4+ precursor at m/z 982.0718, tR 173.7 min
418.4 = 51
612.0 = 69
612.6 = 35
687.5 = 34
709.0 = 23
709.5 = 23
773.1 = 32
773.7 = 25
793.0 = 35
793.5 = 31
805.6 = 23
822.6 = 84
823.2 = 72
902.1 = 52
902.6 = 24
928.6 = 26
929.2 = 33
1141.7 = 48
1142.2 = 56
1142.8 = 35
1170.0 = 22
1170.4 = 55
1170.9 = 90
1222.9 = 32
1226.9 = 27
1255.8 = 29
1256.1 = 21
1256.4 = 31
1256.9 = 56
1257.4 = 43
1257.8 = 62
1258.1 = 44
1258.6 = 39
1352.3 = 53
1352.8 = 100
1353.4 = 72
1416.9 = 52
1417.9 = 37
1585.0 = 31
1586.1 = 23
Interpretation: (+304.21)-LPTSSK(+304.21)PPGAVPSNALTNPAPSK(+304.21)LPINSTR (90%)
Formula: C156[13C]21H297N41[15N]6O51
Precursor error: -0.9 ppm
Bond coverage: 7 of 29
Protein: Mitochondrial antiviral-signaling protein (MAVS, Q7Z434)
Location: 326-355
Observed mass: 3924.258 Da
Annotated peaks: 687.5 [y6], 1585.0 [y12], 793.0 [y12++], 1141.7 [y19++], 1226.9 [y21++], 1352.3 [y24++], 902.1 [y24+++], 1170.4 [y29+++], 418.4 [b1], 1222.9 [b6], 612.0 [b6++], 773.1 [b10++], 822.6 [b11++], 709.0 [b8++ or y10++], 1416.9 [y10 or b8], 1586.1 [y12 13C]

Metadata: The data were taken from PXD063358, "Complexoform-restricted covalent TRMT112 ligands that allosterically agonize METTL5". This one is from Homo sapiens. Experimental condition: strain: Ramos; material: cells; extract: streptavidin enrichment of probe-labelled proteins (protein-directed ABPP); method: TMT multiplex, MS3, Orbitrap; multiplexed conditions: DMSO or competitors FWG-1A, FWG-1B, FWG-2A, FWG-2B (50 µM, 3 h) followed by alkyne probes FWG-3A, FWG-3B, FWG-4A, FWG-4B (10 µM, 1 h); fraction: 02. Digestion: trypsin. The fragmentation method was CID. Fragment tolerance: 0.5 m/z.